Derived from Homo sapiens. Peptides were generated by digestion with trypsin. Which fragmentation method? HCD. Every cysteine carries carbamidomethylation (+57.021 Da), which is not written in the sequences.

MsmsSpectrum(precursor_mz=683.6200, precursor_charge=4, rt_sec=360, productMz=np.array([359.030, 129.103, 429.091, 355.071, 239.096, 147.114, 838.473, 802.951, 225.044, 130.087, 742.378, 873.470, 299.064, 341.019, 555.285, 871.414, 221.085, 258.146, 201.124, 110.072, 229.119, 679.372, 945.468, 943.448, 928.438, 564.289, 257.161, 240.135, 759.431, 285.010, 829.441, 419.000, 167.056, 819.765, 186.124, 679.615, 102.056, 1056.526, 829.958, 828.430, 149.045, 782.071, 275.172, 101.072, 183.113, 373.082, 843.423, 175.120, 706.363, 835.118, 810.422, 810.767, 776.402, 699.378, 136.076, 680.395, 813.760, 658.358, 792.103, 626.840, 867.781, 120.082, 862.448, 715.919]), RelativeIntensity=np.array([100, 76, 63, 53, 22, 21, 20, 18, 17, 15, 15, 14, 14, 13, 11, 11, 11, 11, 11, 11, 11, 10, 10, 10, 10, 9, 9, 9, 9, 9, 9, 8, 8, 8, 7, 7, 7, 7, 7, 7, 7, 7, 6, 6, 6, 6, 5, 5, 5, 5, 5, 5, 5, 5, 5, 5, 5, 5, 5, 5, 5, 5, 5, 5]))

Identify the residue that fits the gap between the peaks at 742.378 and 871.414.
The difference is 129.036, which corresponds to glutamate (E), residue mass 129.043.

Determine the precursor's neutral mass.
The neutral mass is 2730.451 Da, from (m/z − 1.00728) × 4.

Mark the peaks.
147.114 [y1] | 275.172 [y2] | 706.363 [y6] | 680.395 [y11^2] | 715.919 [y12^2] | 759.431 [y13^2] | 802.951 [y14^2] | 838.473 [y15^2] | 792.103 [y21^3] | 835.118 [y22^3] | 873.470 [y23^3] | 229.119 [b2] | 742.378 [b6] | 871.414 [b7] | 928.438 [b8] | 1056.526 [b9] | 564.289 [b10^2] | 782.071 [b21^3] | 819.765 [b22^3] | 862.448 [b23^3] | 129.103 [y1-18] | 130.087 [y1-17] | 257.161 [y2-18] | 258.146 [y2-17] | 829.958 [y15-17^2] | 555.285 [b10-18^2] | 201.124 [a2] | 843.423 [a7] | 679.372 [precursor-17^4] | 101.072 [immonium Q] | 102.056 [immonium E]

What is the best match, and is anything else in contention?
LDELRDEGKASSAKQRLKCASLQK, 0.99

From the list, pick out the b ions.
b2, b6, b7, b8, b9, b10, b21, b22 and b23.

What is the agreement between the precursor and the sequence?
The error is +2.3 ppm relative to the theoretical m/z of 683.6184.